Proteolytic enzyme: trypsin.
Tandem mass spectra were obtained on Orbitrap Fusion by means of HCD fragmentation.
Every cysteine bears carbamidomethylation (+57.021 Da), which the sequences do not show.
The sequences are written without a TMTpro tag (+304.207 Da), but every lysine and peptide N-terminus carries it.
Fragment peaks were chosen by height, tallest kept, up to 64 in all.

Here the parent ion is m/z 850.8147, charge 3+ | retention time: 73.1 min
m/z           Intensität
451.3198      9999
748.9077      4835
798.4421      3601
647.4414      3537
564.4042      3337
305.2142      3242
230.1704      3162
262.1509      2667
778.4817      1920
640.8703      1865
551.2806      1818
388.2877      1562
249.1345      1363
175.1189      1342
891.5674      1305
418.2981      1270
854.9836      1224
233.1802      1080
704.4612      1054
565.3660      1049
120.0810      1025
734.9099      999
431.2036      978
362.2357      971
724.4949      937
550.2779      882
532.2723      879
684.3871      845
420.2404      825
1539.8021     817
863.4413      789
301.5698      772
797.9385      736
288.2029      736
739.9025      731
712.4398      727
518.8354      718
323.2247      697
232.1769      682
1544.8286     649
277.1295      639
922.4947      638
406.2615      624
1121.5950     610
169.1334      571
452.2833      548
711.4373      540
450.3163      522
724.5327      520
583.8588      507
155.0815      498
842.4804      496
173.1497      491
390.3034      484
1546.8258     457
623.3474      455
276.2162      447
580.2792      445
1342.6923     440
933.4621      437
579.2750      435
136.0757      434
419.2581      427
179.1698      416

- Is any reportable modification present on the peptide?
  Yes, record oxidation on M12.

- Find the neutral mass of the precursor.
  2549.422 Da [(m/z − 1.00728) × 3].

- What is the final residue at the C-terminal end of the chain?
  Lysine, written K.

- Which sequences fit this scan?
  GKIEEDSEVLMM[Oxidation]IK
Confidence in the match: 95%
Alternative assignments: none close

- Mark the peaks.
  305.2142	whole tag
362.2357	b1
451.3198	y1
518.8354	b4(2+)
564.4042	y2
640.8703	b6(2+)
647.4414	y3-CH4SO
684.3871	b7(2+)
711.4373	y3
739.9025	b8-H2O(2+)
748.9077	b8(2+)
778.4817	y4-CH4SO
798.4421	b9(2+)
842.4804	y4
854.9836	b10(2+)
891.5674	y5-CH4SO

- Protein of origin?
  Protein CutA (Cuta, Q6MGD0), residues 109 to 122.

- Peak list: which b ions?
  b1, b4, b6, b7, b8, b9 and b10.